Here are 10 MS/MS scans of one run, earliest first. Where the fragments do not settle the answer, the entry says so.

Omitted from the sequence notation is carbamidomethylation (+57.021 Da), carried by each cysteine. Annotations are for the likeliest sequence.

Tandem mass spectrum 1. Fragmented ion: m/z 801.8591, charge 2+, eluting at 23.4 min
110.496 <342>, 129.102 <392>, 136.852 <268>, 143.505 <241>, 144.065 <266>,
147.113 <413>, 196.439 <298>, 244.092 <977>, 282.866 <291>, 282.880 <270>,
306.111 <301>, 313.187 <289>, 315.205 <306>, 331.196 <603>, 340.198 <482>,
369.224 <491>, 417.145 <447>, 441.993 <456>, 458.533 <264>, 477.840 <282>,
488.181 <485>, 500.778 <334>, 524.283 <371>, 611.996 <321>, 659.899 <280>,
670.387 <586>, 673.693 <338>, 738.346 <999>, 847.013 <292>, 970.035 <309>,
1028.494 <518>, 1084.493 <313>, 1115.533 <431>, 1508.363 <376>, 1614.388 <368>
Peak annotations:
mz,ion
147.113,y1 +K
331.196,y3 +PS
670.387,y6 +PNK
1028.494,y10
1115.533,y11 +S
417.145,b3 +(+42.01)-MDQ
488.181,b4 +A
129.102,y1-H2O
313.187,y3-H2O
244.092,GGE internal
340.198,PNK internal
524.283,PNKPS internal
Sequences that fit:
- (+42.01)-MDQASGGEDPNKPSK (confidence 0.90)
Mods: acetylation on the N-terminus; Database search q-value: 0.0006

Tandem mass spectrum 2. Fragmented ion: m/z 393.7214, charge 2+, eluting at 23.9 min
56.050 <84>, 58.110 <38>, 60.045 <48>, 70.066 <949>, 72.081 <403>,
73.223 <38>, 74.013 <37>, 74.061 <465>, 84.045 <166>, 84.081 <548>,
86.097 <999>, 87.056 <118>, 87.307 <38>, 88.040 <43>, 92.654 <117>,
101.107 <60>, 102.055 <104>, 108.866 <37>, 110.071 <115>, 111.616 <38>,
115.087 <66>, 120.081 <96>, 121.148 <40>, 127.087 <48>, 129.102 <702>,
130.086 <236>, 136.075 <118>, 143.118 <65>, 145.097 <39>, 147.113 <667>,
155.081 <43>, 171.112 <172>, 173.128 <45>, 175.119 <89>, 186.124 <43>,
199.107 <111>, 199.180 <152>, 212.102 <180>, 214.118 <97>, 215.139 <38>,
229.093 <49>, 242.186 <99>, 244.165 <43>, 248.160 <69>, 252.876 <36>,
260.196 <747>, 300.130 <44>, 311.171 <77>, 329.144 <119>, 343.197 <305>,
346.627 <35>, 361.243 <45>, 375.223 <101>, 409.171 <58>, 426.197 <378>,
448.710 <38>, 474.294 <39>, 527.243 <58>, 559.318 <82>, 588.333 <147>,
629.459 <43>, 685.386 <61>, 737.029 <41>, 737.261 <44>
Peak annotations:
mz,ion
147.113,y1 +K
260.196,y2 +I
375.223,y3 +D
474.294,y4 +V
588.333,y5 +N
685.386,y6 +P
343.197,y6++
199.107,b2 +TP
527.243,b5 +NVD
129.102,y1-H2O
130.086,y1-NH3
242.186,y2-H2O
74.061,a1
171.112,a2
186.124,NV-CO internal
212.102,PN internal
214.118,NV internal
311.171,PNV internal
329.144,NVD internal
426.197,PNVD internal
70.066,imm P
72.081,imm V
84.081,imm K-NH3
86.097,imm L/I
87.056,imm N
88.040,imm D
101.107,imm K
Sequences that fit:
- TPNVDIK (confidence 0.99)
Mods: none; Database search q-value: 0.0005

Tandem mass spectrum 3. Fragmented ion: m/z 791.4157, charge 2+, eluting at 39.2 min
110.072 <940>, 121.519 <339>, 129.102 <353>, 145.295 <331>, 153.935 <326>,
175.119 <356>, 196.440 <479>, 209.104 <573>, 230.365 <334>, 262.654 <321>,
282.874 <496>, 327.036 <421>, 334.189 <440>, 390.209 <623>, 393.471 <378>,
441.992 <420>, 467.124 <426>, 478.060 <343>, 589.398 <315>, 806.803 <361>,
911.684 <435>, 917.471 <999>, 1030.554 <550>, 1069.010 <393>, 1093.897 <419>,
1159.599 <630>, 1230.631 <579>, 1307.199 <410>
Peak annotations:
mz,ion
175.119,y1 +R
390.209,y3 +NT
917.471,y8
1030.554,y9 +I
1159.599,y10 +E
1230.631,y11 +A
334.189,b3-H2O
110.072,imm H
Sequences that fit:
- LTHAEITTLPDNTR (confidence 0.90)
Mods: none; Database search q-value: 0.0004

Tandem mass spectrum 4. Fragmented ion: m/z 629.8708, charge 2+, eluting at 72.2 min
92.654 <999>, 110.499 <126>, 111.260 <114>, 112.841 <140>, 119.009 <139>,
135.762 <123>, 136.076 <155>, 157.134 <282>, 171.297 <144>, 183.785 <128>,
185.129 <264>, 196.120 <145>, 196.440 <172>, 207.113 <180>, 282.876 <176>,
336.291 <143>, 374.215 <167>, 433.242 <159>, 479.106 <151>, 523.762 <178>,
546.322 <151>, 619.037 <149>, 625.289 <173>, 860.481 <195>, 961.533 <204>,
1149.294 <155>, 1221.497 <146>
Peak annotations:
mz,ion
433.242,y4
546.322,y5 +L
860.481,y8 +TNV
961.533,y9 +T
185.129,b2 +LA
157.134,a2
Sequences that fit:
- LALTTNVLQSAK (confidence 0.90)
Mods: none; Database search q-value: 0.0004

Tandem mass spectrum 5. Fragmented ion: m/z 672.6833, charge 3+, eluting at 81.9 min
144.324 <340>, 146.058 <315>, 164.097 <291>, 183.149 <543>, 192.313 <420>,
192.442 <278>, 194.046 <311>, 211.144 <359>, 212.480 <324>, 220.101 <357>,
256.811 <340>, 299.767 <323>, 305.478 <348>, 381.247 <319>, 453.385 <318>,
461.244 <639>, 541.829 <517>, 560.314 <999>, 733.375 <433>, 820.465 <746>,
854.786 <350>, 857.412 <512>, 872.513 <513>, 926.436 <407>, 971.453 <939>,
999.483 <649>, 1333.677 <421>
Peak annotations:
mz,ion
461.244,y5
560.314,y6 +V
820.465,y8 +FI
857.412,b7
971.453,b8 +N
Sequences that fit:
- RPMELTENPQFIVGGATR (confidence 0.90)
Mods: none; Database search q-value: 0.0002

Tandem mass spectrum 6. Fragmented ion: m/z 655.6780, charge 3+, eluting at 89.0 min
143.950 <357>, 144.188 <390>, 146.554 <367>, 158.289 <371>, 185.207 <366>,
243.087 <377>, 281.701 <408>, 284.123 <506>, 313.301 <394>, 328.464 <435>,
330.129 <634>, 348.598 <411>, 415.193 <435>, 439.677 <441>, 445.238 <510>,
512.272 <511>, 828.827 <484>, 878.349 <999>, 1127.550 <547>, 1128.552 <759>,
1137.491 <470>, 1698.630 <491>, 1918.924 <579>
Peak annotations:
mz,ion
445.238,y5
1127.550,y11
284.123,b3 +APD
1128.552,y11 13C
Sequences that fit:
- APDVDIKVPEVDIEGPSGK (confidence 0.60)
- none of these (confidence 0.40)

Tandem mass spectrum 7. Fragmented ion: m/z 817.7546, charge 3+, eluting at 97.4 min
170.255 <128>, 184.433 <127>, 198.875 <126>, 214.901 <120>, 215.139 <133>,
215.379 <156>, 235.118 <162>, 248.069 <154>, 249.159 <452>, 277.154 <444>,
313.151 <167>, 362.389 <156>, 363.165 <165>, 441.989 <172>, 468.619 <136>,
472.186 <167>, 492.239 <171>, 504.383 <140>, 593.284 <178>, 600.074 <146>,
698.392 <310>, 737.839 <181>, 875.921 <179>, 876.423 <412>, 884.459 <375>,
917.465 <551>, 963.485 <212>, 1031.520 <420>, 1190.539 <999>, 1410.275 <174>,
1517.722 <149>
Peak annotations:
mz,ion
492.239,y4
593.284,y5 +T
917.465,y8 +PNI
1031.520,y9 +N
875.921,y15++
277.154,b2 +YL
249.159,a2
Sequences that fit:
- YLLTPLPHELDQNPNITESTR (confidence 0.90)
Mods: none; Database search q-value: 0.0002

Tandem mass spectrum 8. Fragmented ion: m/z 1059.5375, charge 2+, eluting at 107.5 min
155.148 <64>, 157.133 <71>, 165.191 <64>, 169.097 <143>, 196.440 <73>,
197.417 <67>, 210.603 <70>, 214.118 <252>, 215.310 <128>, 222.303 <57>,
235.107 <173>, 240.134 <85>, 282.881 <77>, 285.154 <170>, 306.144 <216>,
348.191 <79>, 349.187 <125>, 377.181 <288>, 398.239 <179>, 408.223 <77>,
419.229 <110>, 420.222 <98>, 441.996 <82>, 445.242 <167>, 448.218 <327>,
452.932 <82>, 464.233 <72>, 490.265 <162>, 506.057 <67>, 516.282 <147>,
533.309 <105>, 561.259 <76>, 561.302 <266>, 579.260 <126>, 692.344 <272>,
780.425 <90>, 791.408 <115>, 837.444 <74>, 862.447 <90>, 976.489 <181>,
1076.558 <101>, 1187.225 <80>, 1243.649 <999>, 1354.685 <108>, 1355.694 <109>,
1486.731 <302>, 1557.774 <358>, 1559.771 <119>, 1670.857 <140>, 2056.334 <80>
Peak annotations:
mz,ion
464.233,y4
579.260,y5 +D
692.344,y6 +I
791.408,y7 +V
862.447,y8 +A
976.489,y9 +N
1243.649,y12 +PAV
1486.731,y14 +DQ
1557.774,y15 +A
1670.857,y16 +L
214.118,b3 +AAA
377.181,b4 +Y
448.218,b5 +A
561.302,b6 +L
1354.685,y13-NH3
349.187,a4
420.222,a5
533.309,a6
169.097,PA internal
235.107,AY internal
285.154,AVN internal
306.144,AAY internal
348.191,YAL internal
398.239,NAVI internal
419.229,AYAL internal
1355.694,y13-NH3 13C
Sequences that fit:
- AAAYALADQPAVNAVIDDTTK (confidence 0.99)
Mods: none; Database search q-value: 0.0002

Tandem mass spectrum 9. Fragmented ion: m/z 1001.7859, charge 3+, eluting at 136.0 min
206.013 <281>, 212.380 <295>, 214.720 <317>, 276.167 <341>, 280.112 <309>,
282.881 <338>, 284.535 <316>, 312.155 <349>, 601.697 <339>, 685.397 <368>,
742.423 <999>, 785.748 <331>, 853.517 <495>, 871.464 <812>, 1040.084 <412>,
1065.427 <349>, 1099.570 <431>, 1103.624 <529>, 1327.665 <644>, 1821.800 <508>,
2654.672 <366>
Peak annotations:
mz,ion
276.167,y2 +TR
685.397,y6
742.423,y7 +G
871.464,y8 +E
1099.570,y10 +DL
1327.665,y12 +NN
Sequences that fit:
- DTDWSSIHAFCDQLNNDLEGPQLATR (confidence 0.60)
- none of these (confidence 0.40)

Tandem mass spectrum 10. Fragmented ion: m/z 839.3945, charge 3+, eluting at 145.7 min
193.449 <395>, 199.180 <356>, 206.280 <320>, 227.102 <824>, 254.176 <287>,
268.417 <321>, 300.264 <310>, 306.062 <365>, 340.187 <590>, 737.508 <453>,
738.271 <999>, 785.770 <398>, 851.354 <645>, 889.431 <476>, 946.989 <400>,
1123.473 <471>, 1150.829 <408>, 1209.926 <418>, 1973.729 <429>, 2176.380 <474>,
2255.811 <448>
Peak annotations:
mz,ion
738.271,y7
851.354,y8 +L
1123.473,y11 +GSQ
199.180,a2
340.187,IPE internal
Sequences that fit:
- LIPEIYSVAEFMGSQLGDCSGDK (confidence 0.60)
- none of these (confidence 0.40)

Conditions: This one is from Sparus aurata. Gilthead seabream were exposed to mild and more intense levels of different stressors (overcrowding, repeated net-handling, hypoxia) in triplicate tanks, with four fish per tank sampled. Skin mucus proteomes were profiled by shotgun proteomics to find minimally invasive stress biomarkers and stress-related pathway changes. Recorded for this sample: material: skin mucus; treatment: hypoxia. The digest was prepared with trypsin. Which instrument? Q Exactive.